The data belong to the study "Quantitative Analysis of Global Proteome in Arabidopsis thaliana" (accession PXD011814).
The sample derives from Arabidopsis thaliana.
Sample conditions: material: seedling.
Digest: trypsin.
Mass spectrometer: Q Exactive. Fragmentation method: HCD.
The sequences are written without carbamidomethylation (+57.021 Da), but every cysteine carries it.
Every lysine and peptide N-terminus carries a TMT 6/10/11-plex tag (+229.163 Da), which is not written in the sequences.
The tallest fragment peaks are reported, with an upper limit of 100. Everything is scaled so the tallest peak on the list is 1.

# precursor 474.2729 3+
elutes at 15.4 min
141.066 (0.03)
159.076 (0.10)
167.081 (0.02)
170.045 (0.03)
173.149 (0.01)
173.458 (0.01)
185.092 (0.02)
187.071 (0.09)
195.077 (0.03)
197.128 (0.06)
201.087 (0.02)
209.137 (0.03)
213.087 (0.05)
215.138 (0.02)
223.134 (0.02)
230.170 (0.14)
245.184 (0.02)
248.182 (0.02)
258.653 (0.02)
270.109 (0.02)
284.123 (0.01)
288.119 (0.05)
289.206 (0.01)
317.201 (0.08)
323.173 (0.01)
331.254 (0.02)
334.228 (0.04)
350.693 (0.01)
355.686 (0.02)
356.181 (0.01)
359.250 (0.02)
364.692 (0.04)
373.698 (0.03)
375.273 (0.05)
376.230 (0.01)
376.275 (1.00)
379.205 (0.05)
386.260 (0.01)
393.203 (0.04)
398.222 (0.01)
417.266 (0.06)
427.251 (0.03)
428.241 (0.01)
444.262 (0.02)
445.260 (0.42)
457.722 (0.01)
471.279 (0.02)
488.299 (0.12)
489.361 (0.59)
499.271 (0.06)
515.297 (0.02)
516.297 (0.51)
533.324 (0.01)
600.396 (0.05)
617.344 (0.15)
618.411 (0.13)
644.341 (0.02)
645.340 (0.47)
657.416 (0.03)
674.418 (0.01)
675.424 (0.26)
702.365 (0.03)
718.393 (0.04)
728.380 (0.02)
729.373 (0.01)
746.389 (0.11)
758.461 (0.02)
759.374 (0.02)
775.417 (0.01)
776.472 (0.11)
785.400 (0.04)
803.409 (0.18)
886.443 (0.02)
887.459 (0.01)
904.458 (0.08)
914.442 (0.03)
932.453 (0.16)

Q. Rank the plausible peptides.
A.
1) SQAETGEIK (prob. 99%)

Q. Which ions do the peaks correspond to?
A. 141.07 = TG-H2O internal | 159.08 = TG internal | 187.07 = GE internal | 201.09 = AE internal | 230.17 = tag ion | 245.18 = y2²⁺ | 270.11 = ETG-H2O internal | 288.12 = ETG internal | 289.21 = a1 | 317.20 = b1 | 359.25 = y1-NH3 | 376.28 = y1 | 417.27 = a2 | 427.25 = b2-H2O | 445.26 = b2 | 488.30 = a3 | 489.36 = y2 | 499.27 = b3-NH3 | 516.30 = b3 | 600.40 = y3-H2O | 617.34 = a4 | 645.34 = b4 | 657.42 = y4-H2O | 675.42 = y4 | 718.39 = a5 | 728.38 = b5-H2O | 746.39 = b5 | 758.46 = y5-H2O | 775.42 = a6 | 776.47 = y5 | 785.40 = b6-H2O | 803.41 = b6 | 904.46 = a7 | 914.44 = b7-H2O | 932.45 = b7

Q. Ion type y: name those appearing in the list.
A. y1, y2, y4 and y5.

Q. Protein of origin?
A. Ribulose bisphosphate carboxylase large chain (rbcL, O03042), residues 228 to 236.

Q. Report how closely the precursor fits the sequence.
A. The computed m/z is 474.2731; the error is therefore -0.4 ppm.